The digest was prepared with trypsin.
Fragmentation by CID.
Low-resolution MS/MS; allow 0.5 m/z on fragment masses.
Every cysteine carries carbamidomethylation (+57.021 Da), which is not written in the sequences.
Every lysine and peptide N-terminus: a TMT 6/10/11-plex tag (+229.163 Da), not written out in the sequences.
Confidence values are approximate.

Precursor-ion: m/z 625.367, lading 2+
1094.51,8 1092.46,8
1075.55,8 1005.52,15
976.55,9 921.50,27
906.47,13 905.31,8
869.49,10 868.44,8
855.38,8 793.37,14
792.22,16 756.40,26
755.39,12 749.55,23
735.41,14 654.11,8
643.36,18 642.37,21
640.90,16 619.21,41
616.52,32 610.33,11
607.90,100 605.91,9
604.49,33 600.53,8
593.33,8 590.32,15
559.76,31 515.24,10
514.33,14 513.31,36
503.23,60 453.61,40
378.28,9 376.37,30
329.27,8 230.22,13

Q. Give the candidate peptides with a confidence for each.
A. VWQLYGVR (0.99)

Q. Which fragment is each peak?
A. 329.27 b1, 590.32 y5-17, 616.52 precursor-18(2+), 735.41 y6, 756.40 b4, 921.50 y7, 976.55 b6, 1075.55 b7

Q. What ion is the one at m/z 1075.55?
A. The ion b7 accounts for m/z 1075.55: the first 7 residues (VWQLYGV), charge 1+.